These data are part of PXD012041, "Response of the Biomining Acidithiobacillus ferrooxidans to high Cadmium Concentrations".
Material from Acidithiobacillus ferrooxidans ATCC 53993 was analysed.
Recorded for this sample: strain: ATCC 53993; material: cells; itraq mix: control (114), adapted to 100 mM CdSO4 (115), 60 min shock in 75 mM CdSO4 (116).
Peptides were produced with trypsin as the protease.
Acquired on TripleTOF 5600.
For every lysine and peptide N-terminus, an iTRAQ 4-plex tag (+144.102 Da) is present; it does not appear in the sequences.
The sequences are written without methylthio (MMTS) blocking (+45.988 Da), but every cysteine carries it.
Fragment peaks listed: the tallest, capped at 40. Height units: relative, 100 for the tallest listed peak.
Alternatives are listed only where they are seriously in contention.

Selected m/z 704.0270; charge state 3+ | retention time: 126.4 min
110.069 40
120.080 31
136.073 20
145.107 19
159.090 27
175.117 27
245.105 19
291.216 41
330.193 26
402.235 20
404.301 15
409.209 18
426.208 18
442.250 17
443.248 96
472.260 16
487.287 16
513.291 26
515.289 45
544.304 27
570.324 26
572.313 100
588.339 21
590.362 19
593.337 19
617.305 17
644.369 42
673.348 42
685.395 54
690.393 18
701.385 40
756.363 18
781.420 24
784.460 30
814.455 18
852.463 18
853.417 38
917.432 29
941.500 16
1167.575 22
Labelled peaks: 110.069 is Imm-H; 145.107 is cleaved tag; 159.090 is Imm-W; 175.117 is y_1; 515.289 is b_4; 644.369 is y_6; 701.385 is b_5; 781.420 is y_7; 814.455 is b_6; 852.463 is y_8; 1167.575 is y_11
ID: LGEAWLEDEAAHAVAIDR [probable, 90%]
PTMs: only the fixed ones; Calculated mass: 2109.0613 Da; Precursor error: -1.0 ppm; Matched intensity: 27%; Backbone bonds with an ion: 8 of 17; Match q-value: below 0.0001; Taxon: Acidithiobacillus ferrooxidans; Measured neutral mass: 2109.059 Da; Residues whose order the peaks leave open: L1-A4, D8-A10, A13-D17